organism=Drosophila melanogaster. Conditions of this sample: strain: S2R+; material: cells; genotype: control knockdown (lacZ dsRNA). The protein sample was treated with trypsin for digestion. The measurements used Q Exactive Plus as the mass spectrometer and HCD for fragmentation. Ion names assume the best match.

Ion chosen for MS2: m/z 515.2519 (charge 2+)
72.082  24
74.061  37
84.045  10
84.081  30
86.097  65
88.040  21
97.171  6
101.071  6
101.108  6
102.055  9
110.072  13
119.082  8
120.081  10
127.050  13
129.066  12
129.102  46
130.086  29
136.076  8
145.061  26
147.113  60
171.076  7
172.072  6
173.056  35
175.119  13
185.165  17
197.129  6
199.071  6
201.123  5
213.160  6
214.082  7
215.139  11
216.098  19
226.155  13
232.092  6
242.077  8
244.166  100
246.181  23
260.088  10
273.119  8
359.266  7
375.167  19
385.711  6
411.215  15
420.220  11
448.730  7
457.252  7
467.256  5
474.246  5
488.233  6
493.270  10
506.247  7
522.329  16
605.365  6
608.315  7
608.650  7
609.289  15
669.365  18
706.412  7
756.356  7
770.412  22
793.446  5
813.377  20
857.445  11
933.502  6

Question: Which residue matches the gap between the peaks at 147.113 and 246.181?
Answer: A residue mass of 99.068, that of valine (V), matches the observed gap of 99.068.

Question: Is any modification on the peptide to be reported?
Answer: Yes (oxidation on M5).

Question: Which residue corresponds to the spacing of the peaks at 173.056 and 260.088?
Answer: Between the peaks lies a gap of 87.032, matching serine (S), for which the residue mass is 87.032.

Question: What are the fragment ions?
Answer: imm. V at 72.082 | imm. T at 74.061 | imm. K-17 at 84.081 | imm. L/I at 86.097 | a1 at 88.040 | imm. K at 101.108 | y1-18 at 129.102 | y1-17 at 130.086 | imm. Y at 136.076 | a2 at 145.061 | y1 at 147.113 | b2 at 173.056 | internal LV-28 at 185.165 | internal LV at 213.160 | a3 at 232.092 | b3-18 at 242.077 | y2 at 246.181 | b3 at 260.088 | y3 at 359.266 | y6^2 at 385.711 | y7-18^2 at 420.220 | y8-18^2 at 448.730 | parent-18^2 at 506.247 | y4 at 522.329 | y5-64 at 605.365 | y5 at 669.365 | y6-64 at 706.412 | y6 at 770.412 | y7-64 at 793.446 | y7 at 857.445

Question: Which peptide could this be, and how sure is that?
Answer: DGSTM[Oxidation]YLVK
Confidence in the match: very strong, 99%
Likely interfering peptide: TNGFSYDPK, 2+, precursor 514.74. Ions: b2 at 216.098 | y2 at 244.166 | b3 at 273.119 | y5 at 609.289 | y6 at 756.356 | y7 at 813.377